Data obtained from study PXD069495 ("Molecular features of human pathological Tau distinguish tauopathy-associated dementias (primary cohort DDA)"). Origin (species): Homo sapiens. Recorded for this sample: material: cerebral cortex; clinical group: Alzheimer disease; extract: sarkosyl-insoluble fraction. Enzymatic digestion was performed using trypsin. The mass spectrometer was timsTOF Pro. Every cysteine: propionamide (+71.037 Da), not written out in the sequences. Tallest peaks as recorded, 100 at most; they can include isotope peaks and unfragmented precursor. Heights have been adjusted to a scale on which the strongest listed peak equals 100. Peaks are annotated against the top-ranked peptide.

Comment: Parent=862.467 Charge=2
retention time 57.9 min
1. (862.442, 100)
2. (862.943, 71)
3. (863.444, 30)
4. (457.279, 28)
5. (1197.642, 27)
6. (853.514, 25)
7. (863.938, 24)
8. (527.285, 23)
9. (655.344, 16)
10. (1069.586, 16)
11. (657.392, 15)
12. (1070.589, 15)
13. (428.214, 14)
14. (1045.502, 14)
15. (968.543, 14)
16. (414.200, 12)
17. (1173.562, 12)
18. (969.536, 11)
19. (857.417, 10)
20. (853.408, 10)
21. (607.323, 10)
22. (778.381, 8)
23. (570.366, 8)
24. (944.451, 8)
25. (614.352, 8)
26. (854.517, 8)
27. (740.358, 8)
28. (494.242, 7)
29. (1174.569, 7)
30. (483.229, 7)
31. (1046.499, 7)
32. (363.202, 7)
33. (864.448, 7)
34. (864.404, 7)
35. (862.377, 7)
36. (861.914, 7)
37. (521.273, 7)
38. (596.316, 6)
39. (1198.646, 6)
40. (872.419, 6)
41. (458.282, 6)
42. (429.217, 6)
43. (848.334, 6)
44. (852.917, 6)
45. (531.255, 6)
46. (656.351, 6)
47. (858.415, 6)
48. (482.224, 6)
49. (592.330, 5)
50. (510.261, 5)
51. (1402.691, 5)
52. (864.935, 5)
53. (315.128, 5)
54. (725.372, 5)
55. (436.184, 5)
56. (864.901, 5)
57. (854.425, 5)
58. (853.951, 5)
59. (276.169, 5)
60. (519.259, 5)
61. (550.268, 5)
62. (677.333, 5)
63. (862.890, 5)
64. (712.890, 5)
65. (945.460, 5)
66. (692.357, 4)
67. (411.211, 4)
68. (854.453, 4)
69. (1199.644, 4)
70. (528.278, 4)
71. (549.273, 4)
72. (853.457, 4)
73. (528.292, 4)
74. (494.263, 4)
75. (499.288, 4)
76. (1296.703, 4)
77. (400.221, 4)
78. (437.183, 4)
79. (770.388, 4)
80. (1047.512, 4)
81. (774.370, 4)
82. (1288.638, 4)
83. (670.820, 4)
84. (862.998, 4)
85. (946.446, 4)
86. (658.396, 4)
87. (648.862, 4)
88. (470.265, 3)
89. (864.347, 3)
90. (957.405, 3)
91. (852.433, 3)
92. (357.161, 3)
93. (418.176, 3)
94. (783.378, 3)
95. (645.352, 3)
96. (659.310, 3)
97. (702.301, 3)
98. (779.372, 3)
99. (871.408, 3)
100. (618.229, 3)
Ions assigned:
| m/z | ion |
|---|---|
| 457.279 | y5 |
| 1197.642 | y12 |
| 853.514 | y9 |
| 527.285 | b5 |
| 655.344 | b6 |
| 1069.586 | y11 |
| 657.392 | y7 |
| 1070.589 | y11+i |
| 428.214 | b4 |
| 968.543 | y10 |
| 414.200 | int. DAQV |
| 853.408 | b8-H2O |
| 570.366 | y6 |
| 1198.646 | y12+i |
| 458.282 | y5+i |
| 429.217 | b4+i |
| 656.351 | b6+i |
| 510.261 | b5-NH3 |
| 315.128 | int. DAQ |
| 712.890 | y14^2 |
| 1199.644 | y12+2i |
| 853.457 | prec-H2O^2 |
| 528.292 | b5+i |
| 499.288 | a5 |
| 1296.703 | y13 |
| 400.221 | a4 |
| 658.396 | y7+i |
| 648.862 | y13^2 |
| 871.408 | b8 |
Sequence: LDAQVQTDPVSIGPVGK (99%)
Elemental formula: C75H126N20O26; Theoretical neutral mass: 1722.9152 Da; Explained intensity: 33%; Cleavages seen: 9 of 16; Organism: Homo sapiens; Peptide ends: one end was not made by the enzyme; Order taken from the database: L1-A3, P9-V10, G13-K17